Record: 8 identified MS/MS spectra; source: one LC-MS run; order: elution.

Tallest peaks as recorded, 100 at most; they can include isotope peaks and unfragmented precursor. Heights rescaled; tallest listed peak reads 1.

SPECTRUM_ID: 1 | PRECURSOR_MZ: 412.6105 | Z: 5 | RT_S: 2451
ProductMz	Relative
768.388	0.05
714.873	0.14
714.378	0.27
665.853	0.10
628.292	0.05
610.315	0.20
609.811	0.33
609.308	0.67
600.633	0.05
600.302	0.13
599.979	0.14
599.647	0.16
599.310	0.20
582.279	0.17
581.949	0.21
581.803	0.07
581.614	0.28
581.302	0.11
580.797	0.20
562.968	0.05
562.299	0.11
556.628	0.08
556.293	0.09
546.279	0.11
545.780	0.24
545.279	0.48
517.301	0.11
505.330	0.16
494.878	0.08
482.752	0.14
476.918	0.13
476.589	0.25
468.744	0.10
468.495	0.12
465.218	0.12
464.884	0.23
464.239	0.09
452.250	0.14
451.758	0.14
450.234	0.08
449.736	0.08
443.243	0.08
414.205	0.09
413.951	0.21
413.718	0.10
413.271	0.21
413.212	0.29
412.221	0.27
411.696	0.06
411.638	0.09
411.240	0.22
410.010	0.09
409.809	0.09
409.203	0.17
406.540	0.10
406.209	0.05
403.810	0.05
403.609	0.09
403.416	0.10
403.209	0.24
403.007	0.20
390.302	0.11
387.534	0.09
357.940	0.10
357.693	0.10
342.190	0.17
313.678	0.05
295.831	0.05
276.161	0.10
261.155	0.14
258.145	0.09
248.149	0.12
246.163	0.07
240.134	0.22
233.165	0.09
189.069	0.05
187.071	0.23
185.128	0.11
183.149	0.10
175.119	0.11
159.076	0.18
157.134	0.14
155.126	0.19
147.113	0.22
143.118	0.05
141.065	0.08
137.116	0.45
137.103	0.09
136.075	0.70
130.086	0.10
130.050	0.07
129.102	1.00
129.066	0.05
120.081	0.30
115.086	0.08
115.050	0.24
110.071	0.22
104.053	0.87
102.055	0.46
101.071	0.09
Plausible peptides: {"MGGEEKPIGAGEEKQKEGGK": "99%"}
Ions assigned: 129.102: y1-H2O | 104.053: immonium M | 609.308: y12++ | 545.279: y10++ | 102.055: immonium E | 609.811: y12++ isotope | 714.378: y14++ | 476.589: y14+++ | 545.780: y10++ isotope | 147.113: y1 | 580.797: y11++ | 610.315: y12++ 2nd isotope | 409.203: prec-NH3^5 | 714.873: y14++ isotope | 452.250: y8++ | 261.155: y3 | 562.299: y16+++ | 581.302: y11++ isotope | 546.279: y10++ 2nd isotope | 406.540: y12+++ | 130.086: y1-NH3 | 665.853: y13++ | 101.071: immonium Q | 387.534: y11+++ | 443.243: y8-H2O++ | 581.803: y11++ 2nd isotope | 189.069: b2

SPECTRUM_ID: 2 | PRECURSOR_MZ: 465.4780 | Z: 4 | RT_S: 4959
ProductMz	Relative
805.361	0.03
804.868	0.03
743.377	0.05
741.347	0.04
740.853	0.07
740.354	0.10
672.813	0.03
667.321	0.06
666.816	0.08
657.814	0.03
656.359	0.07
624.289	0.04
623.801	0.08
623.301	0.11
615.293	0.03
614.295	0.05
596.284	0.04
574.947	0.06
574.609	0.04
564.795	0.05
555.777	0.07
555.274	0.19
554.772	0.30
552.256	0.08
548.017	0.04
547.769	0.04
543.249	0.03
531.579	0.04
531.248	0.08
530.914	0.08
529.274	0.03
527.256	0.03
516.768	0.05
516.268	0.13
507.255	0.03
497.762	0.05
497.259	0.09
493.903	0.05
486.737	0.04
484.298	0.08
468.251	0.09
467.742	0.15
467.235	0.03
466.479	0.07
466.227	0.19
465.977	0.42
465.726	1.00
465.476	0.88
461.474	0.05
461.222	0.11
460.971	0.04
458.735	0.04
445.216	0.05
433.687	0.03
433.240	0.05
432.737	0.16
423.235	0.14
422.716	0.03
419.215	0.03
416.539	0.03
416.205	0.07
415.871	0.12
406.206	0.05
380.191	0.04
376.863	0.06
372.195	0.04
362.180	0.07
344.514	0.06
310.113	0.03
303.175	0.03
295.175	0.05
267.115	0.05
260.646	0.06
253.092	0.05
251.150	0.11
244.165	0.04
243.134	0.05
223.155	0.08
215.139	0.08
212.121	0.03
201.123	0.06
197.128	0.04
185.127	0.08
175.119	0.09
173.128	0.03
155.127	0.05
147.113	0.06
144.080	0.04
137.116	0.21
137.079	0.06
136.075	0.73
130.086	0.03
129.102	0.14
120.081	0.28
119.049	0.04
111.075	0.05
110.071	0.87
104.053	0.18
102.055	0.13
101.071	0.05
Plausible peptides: {"HLEFSHDQ[+0.9840]YRELQR": "98%"}
Ions assigned: 465.726: prec++++ isotope | 465.476: prec++++ | 110.071: immonium H | 136.075: immonium Y | 465.977: prec++++ 2nd isotope | 554.772: y8++ | 120.081: immonium F | 466.227: prec++++ 3rd isotope | 555.274: y8++ isotope | 432.737: y6++ | 102.055: immonium E | 415.871: y9+++ | 251.150: b2 | 461.222: prec-NH3++++ | 623.301: y9++ | 740.354: y11++ | 497.259: y7++ | 175.119: y1 | 666.816: y10++ | 223.155: a2 | 215.139: internal LE-CO | 623.801: y9++ isotope | 555.777: y8++ 2nd isotope | 416.205: y9+++ isotope | 362.180: b3-H2O | 740.853: y11++ isotope | 574.947: y13+++ isotope | 667.321: y10++ isotope | 137.079: immonium Y isotope | 243.134: internal LE | 111.075: immonium H isotope | 433.240: y6++ isotope | 493.903: y11+++ | 497.762: y7++ isotope | 253.092: internal HD | 614.295: b5 | 101.071: immonium Q | 461.474: prec-NH3++++ isotope | 380.191: b3 | 574.609: y13+++ | 460.971: prec-H2O++++ | 596.284: b5-H2O | 433.687: b7++ | 804.868: y12++ | 527.256: b4 | 615.293: b5 isotope | 303.175: y2 | 416.539: y9+++ 2nd isotope | 657.814: y10-H2O++

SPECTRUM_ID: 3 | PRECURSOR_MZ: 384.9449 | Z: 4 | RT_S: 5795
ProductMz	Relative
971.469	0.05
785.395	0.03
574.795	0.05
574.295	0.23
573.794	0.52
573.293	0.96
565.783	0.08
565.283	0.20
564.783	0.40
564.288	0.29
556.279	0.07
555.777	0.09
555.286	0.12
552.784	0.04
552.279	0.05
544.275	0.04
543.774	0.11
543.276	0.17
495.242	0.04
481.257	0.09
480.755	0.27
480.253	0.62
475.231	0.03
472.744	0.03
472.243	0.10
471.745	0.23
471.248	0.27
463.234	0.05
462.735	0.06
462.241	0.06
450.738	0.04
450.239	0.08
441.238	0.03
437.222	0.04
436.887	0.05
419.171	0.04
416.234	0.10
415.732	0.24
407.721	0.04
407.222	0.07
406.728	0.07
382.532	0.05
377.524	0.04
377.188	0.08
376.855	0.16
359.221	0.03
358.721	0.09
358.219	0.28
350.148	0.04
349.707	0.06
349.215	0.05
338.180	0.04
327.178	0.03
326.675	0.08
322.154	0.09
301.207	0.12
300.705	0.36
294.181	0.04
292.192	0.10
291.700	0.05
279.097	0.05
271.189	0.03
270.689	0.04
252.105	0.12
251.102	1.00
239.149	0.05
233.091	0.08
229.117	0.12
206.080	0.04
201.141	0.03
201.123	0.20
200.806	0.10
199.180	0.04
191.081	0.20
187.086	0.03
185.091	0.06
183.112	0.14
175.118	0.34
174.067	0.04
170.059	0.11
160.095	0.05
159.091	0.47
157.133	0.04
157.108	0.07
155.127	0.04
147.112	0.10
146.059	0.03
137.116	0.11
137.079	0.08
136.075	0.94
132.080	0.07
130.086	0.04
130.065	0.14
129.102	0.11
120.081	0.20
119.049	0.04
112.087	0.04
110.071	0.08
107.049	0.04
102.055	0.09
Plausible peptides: {"LDYWEDDLRRR": "99%"}
Ions assigned: 251.102: internal DY-CO | 573.293: y8++ | 136.075: immonium Y | 480.253: y7++ | 573.794: y8++ isotope | 159.091: immonium W | 564.783: y8-NH3++ | 300.705: y4++ | 175.118: y1 | 564.288: y8-H2O++ | 358.219: y5++ | 480.755: y7++ isotope | 471.248: y7-H2O++ | 415.732: y6++ | 574.295: y8++ 2nd isotope | 201.123: a2 | 565.283: y8-NH3++ isotope | 229.117: b2 | 252.105: internal DY-CO isotope | 301.207: y4++ isotope | 200.806: y4+++ | 416.234: y6++ isotope | 292.192: y4-NH3++ | 481.257: y7++ 2nd isotope | 322.154: internal YW-CO | 102.055: immonium E | 358.721: y5++ isotope | 137.079: immonium Y isotope | 565.783: y8-NH3++ 2nd isotope | 407.222: y6-NH3++ | 157.108: y1-H2O | 406.728: y6-H2O++ | 349.707: y5-NH3++ | 279.097: internal DY | 436.887: y9+++ | 239.149: y5+++ | 574.795: y8++ 3rd isotope | 160.095: immonium W isotope | 382.532: y8+++ | 349.215: y5-H2O++ | 437.222: y9+++ isotope | 407.721: y6-NH3++ isotope | 350.148: internal YW | 112.087: immonium R-NH3 | 201.141: y4+++ isotope | 475.231: y10+++ | 359.221: y5++ 2nd isotope

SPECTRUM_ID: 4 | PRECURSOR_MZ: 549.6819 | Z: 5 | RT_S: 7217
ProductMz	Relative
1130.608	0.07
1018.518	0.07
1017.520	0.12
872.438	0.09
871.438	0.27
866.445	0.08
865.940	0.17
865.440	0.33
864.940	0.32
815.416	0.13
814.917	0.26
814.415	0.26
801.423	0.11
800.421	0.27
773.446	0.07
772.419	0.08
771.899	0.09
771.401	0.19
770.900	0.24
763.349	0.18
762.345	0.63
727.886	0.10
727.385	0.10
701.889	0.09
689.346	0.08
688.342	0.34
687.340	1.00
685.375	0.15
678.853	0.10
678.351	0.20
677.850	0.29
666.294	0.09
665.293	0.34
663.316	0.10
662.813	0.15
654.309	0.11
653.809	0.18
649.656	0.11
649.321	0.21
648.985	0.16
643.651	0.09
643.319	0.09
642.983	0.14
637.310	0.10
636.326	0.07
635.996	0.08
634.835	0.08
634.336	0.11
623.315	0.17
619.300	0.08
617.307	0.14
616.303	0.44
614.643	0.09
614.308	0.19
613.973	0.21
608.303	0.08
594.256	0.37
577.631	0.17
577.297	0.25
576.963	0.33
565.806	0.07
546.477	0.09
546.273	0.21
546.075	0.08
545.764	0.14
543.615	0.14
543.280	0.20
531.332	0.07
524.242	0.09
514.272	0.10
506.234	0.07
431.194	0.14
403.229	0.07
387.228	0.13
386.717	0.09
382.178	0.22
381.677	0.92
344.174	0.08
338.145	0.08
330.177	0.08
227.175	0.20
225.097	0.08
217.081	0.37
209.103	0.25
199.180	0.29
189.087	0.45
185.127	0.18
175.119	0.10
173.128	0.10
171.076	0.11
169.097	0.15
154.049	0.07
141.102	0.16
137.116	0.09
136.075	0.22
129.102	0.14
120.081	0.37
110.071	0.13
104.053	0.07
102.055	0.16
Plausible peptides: {"SLRGSDALSETSSVSHIEDLEKVER": "99%"}
Ions assigned: 687.340: b7 | 616.303: b6 | 688.342: b7 isotope | 865.440: y15++ isotope | 576.963: y15+++ | 864.940: y15++ | 677.850: y11++ | 800.421: b8 | 814.415: y14++ | 814.917: y14++ isotope | 577.297: y15+++ isotope | 770.900: y13++ | 649.321: y17+++ isotope | 546.273: prec-NH3^5 | 678.351: y11++ isotope | 543.280: y14+++ | 771.401: y13++ isotope | 865.940: y15++ 2nd isotope | 577.631: y15+++ 2nd isotope | 648.985: y17+++ | 102.055: immonium E | 543.615: y14+++ isotope | 617.307: b6 isotope | 387.228: y6++ | 815.416: y14++ 2nd isotope | 110.071: immonium H | 1017.520: y8 | 634.336: y10++ | 649.656: y17+++ 2nd isotope | 801.423: b8 isotope | 175.119: y1 | 173.128: a2 | 678.853: y11++ 2nd isotope | 727.385: y12++ | 727.886: y12++ isotope | 514.272: y13+++ | 546.477: prec-NH3^5 isotope | 771.899: y13++ 2nd isotope | 344.174: b7++ | 546.075: prec-H2O^5 | 689.346: b7 2nd isotope | 866.445: y15++ 3rd isotope | 634.835: y10++ isotope | 565.806: y9++ | 403.229: y3 | 1018.518: y8 isotope | 1130.608: y9 | 773.446: y6

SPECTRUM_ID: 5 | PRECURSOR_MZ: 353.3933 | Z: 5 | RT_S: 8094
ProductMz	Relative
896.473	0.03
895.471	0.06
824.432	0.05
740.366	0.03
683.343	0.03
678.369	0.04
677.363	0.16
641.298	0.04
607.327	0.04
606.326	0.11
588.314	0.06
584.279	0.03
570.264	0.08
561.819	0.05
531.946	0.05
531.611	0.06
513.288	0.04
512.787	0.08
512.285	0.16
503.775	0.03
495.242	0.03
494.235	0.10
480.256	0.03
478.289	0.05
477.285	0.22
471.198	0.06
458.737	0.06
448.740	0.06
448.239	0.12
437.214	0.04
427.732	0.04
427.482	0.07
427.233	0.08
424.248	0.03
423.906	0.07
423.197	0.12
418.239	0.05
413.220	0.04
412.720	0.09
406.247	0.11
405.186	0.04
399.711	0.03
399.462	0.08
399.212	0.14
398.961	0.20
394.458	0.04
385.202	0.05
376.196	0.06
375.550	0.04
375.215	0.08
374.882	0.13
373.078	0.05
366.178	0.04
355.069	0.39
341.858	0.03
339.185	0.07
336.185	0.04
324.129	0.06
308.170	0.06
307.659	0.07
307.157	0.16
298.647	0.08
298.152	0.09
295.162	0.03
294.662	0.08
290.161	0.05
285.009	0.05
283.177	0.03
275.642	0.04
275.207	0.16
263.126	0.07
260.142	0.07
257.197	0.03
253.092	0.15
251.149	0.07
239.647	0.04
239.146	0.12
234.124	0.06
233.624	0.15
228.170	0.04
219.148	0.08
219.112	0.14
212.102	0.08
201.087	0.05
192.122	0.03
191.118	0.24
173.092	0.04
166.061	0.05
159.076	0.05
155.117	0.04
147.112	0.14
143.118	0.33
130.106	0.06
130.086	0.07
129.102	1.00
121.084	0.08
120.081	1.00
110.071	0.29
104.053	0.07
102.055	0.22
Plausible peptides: {"GIHDAFVKAFAEAMKK": "99%"}
Ions assigned: 129.102: y1-H2O | 120.081: immonium F | 143.118: a2 | 110.071: immonium H | 191.118: internal AF-CO | 477.285: y4 | 102.055: immonium E | 512.285: y9++ | 677.363: y6 | 275.207: y2 | 253.092: internal HD | 219.112: internal AF | 147.112: y1 | 374.882: y10+++ | 423.197: b4 | 239.146: y4++ | 448.239: y8++ | 406.247: y3 | 606.326: y5 | 494.235: b5 | 412.720: y7++ | 512.787: y9++ isotope | 375.215: y10+++ isotope | 121.084: immonium F isotope | 212.102: b4++ | 294.662: y5-H2O++ | 104.053: immonium M | 130.086: y1-NH3 | 423.906: y11+++ | 251.149: internal IH | 260.142: internal MK | 339.185: y6++ | 895.471: y8 | 324.129: internal HDA | 471.198: internal HDAF | 308.170: b3 | 588.314: y5-H2O | 448.740: y8++ isotope | 130.106: y1-H2O isotope | 531.611: y14+++ | 478.289: y4 isotope | 824.432: y7 | 290.161: b8+++ | 561.819: y10++ | 531.946: y14+++ isotope | 201.087: internal AE | 437.214: internal IHDA | 375.550: y10+++ 2nd isotope | 405.186: b4-H2O | 173.092: internal AE-CO | 678.369: y6 isotope | 641.298: b6 | 413.220: y7++ isotope | 366.178: internal IHD | 513.288: y9++ 2nd isotope | 239.647: y4++ isotope | 607.327: y5 isotope | 228.170: internal VK | 896.473: y8 isotope | 341.858: y9+++ | 503.775: y9-NH3++ | 740.366: b7 | 495.242: b5 isotope | 295.162: y5-H2O++ isotope | 192.122: internal AF-CO isotope | 257.197: y2-H2O

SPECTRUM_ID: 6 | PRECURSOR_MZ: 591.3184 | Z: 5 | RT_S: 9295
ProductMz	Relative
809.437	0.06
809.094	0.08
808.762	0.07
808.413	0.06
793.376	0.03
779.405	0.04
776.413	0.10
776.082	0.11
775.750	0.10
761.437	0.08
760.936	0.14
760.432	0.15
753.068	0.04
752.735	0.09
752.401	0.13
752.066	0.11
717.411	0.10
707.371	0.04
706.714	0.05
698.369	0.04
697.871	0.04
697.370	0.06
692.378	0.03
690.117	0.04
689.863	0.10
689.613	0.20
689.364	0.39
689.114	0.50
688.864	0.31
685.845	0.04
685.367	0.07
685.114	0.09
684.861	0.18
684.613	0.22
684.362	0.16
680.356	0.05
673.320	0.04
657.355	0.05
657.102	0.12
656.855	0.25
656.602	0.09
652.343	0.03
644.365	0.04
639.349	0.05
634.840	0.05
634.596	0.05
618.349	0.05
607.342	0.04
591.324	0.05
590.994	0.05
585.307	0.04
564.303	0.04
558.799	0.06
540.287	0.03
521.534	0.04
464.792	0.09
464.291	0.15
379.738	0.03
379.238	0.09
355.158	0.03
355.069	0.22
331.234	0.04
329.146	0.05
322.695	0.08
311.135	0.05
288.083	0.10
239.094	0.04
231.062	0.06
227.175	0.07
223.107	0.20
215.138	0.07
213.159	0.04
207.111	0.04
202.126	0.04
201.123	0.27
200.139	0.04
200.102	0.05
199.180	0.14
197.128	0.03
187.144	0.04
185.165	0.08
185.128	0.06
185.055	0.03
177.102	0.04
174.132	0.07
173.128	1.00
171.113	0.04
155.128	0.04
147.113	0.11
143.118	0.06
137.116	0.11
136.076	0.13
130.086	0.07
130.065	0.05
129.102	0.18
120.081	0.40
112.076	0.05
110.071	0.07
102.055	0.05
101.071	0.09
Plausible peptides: {"SLEAQVAHADQQLRDLGKFQVATDALK": "90%"}
Ions assigned: 173.128: a2 | 120.081: immonium F | 201.123: b2 | 129.102: y1-H2O | 752.401: y20+++ isotope | 752.066: y20+++ | 147.113: y1 | 776.082: y21+++ isotope | 775.750: y21+++ | 717.411: y7 | 776.413: y21+++ 2nd isotope | 101.071: immonium Q | 752.735: y20+++ 2nd isotope | 809.094: y22+++ isotope | 174.132: a2 isotope | 808.762: y22+++ | 130.086: y1-NH3 | 110.071: immonium H | 102.055: immonium E | 618.349: y6 | 329.146: internal EAQ | 311.135: internal EAQ-H2O | 331.234: y3 | 644.365: y17+++ | 753.068: y20+++ 3rd isotope | 202.126: b2 isotope

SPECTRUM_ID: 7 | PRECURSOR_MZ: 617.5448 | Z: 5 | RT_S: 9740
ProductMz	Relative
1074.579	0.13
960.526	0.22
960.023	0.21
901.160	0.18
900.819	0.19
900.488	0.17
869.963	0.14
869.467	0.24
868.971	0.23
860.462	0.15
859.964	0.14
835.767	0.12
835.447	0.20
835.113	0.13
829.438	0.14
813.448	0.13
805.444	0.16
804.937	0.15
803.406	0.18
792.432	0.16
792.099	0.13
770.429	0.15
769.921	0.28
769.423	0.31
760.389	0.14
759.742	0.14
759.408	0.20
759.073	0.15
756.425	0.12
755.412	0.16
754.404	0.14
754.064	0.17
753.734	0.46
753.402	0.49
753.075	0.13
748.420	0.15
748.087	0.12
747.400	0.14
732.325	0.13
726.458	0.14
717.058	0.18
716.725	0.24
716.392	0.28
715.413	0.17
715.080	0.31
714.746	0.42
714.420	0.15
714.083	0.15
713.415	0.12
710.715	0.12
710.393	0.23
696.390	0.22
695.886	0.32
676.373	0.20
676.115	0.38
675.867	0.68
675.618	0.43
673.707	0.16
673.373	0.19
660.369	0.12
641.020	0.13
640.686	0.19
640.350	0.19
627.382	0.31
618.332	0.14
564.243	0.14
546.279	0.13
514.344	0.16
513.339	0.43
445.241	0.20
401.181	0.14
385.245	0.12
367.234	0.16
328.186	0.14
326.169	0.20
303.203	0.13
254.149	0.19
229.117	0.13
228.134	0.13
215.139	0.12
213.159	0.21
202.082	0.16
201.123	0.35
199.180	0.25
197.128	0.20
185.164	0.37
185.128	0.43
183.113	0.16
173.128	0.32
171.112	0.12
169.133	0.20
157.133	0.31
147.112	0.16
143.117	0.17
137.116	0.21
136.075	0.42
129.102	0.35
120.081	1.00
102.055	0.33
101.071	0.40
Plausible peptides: {"IASLPVEVQEVSLLDKITDKESGERLSK": "90%"}
Ions assigned: 185.128: b2 | 101.071: immonium Q | 129.102: y1-H2O | 102.055: immonium E | 157.133: a2 | 716.392: y19+++ | 716.725: y19+++ isotope | 960.526: y17++ isotope | 960.023: y17++ | 835.447: y22+++ isotope | 759.408: y20+++ isotope | 640.350: y17+++ | 640.686: y17+++ isotope | 900.819: y24+++ isotope | 673.373: y18+++ | 254.149: b3-H2O | 717.058: y19+++ 2nd isotope | 901.160: y24+++ 2nd isotope | 900.488: y24+++ | 147.112: y1 | 673.707: y18+++ isotope | 792.432: y21+++ isotope | 367.234: b4-H2O | 860.462: y15++ isotope | 759.073: y20+++ | 759.742: y20+++ 2nd isotope | 859.964: y15++ | 641.020: y17+++ 2nd isotope | 835.113: y22+++ | 792.099: y21+++ | 385.245: b4

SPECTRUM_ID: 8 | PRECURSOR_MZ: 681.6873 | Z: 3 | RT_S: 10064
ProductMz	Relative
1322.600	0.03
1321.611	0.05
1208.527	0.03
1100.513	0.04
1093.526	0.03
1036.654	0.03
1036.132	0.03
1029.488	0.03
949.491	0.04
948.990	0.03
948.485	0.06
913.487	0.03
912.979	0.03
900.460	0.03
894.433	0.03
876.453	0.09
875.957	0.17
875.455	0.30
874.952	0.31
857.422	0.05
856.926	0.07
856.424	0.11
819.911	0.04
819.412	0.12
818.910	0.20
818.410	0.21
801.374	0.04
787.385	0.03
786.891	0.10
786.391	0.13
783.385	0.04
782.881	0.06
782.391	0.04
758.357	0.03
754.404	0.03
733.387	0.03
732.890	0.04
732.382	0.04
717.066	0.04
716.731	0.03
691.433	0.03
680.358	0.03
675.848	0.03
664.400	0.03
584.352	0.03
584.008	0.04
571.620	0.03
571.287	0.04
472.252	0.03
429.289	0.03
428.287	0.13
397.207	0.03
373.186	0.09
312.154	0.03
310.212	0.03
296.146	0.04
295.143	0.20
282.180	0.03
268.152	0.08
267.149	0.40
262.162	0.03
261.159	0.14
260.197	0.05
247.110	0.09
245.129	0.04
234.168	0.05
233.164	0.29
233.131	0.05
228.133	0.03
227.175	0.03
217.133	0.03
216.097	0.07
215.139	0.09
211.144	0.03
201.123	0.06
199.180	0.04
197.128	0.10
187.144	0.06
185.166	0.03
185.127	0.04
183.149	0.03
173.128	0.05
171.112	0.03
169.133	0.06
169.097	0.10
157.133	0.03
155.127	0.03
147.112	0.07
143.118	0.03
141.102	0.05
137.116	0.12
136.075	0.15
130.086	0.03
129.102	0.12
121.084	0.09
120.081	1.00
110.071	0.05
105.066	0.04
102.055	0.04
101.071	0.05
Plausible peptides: {"FFLGDLC[+57.0215]SRQDLYPALK": "99%"}
Ions assigned: 120.081: immonium F | 267.149: a2 | 874.952: y15++ | 875.455: y15++ isotope | 233.164: internal FL-CO | 818.410: y14++ | 818.910: y14++ isotope | 295.143: b2 | 875.957: y15++ 2nd isotope | 136.075: immonium Y | 261.159: internal FL | 428.287: y4 | 819.412: y14++ 2nd isotope | 129.102: y1-H2O | 169.097: internal PA | 876.453: y15++ 3rd isotope | 121.084: immonium F isotope | 268.152: a2 isotope | 147.112: y1 | 948.485: y16++ | 101.071: immonium Q | 234.168: internal FL-CO isotope | 260.197: y2 | 141.102: internal PA-CO | 732.382: y12++ | 732.890: y12++ isotope | 819.911: y14++ 3rd isotope | 185.127: internal AL | 296.146: b2 isotope | 949.491: y16++ 2nd isotope | 733.387: y12++ 2nd isotope | 282.180: internal PAL | 143.118: internal LG-CO | 130.086: y1-NH3 | 948.990: y16++ isotope | 157.133: internal AL-CO | 429.289: y4 isotope | 171.112: internal LG | 262.162: internal FL isotope | 675.848: y11++

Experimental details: The sample material stems from Homo sapiens. Recorded for this sample: material: prostate tissue (FFPE radical prostatectomy); extract: whole cell protein extract, SAX fractionated; method: Super-SILAC spike-in reference, Q Exactive. Peptides were generated by digestion with trypsin. The data were collected using HCD fragmentation.